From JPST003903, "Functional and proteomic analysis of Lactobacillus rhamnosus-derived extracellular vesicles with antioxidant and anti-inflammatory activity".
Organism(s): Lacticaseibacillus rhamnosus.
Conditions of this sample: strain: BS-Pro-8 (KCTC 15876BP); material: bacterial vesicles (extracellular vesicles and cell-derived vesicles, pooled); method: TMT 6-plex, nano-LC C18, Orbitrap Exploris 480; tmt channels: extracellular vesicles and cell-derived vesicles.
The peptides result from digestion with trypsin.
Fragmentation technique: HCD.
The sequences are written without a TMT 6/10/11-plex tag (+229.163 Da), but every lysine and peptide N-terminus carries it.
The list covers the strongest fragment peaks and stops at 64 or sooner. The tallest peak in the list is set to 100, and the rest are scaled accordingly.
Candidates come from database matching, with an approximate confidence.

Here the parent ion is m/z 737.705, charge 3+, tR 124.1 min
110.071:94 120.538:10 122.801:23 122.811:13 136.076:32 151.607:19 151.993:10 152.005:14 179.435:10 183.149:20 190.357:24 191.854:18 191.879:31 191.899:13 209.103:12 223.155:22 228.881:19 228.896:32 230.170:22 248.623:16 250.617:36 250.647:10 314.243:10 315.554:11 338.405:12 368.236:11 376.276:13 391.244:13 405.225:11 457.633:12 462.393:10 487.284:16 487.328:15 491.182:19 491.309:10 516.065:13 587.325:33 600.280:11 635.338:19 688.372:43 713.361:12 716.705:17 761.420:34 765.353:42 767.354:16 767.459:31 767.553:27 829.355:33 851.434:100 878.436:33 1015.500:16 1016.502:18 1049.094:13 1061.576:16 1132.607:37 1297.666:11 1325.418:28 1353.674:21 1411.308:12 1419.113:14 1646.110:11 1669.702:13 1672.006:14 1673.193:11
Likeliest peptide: IEDTYPIAHISTGDM[Oxidation]FR - 90%
Modifications: oxidation on M15 | Chemical formula: C95[13C]4H152N23[15N]O31S | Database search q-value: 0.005 | Protein: Adenylate kinase (adk, A0A0D6U9Y2) | Location: 20-36 | Organism: Lacticaseibacillus rhamnosus | Order not fixed by the main ion series: I1-D3, P6-I7, S11-R17
Assignments:
851.434 b5+
110.071 Imm-H
688.372 b4+
765.353 y7-CH4SO+
1132.607 b8+
878.436 y8-CH4SO+
829.355 y7+
587.325 b3+
136.076 Imm-Y
230.170 whole tag
635.338 b9++
1016.502 y9-CH4SO+ isotope
1061.576 b7+
1015.500 y9-CH4SO+
405.225 y3-CH4SO+